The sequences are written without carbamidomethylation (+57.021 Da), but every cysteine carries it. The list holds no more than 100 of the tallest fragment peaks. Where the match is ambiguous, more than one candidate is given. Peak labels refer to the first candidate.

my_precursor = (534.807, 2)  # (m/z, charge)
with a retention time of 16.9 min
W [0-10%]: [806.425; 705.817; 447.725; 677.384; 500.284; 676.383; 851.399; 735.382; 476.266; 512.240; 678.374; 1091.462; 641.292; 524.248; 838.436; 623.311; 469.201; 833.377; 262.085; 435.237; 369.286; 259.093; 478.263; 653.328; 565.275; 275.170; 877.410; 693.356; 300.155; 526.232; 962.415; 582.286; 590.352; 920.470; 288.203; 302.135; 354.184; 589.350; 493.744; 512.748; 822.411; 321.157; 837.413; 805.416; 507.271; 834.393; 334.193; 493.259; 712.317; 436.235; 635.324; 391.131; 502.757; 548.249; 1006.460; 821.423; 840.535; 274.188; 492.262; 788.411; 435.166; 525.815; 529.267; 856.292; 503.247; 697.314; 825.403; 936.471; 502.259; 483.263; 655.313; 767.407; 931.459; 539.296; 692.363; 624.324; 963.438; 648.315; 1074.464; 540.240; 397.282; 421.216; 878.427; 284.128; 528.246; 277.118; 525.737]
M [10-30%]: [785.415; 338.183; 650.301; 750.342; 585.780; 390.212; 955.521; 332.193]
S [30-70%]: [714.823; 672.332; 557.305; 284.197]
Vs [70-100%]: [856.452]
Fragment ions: y3 at 275.170, y4 at 332.193, y6 at 500.284, y7 at 557.305, y8 at 672.332, y9 at 785.415, y10 at 856.452, y11 at 955.521, y11^2 at 478.263, b3 at 284.197, b4 at 397.282, y9-18 at 767.407, y10-18 at 838.436, a4 at 369.286, internal-AID at 300.155
Suggested sequence: IVAIDGPAGAGK (0.99)
Mods: none
Molecular formula: C47H81N13O15
Calculated mass: 1067.5975 Da
Cleavages seen: 8 of 11
Observed mass: 1067.599 Da
Cleavage: one end was not made by the enzyme
Residues whose order the peaks leave open: P7-A8, A10-K12

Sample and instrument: Species of origin: Myxococcus xanthus DK 1622. The sample: strain: DK1622 background; material: cells. The peptides result from digestion with trypsin. Acquired on Orbitrap Exploris 480 with HCD.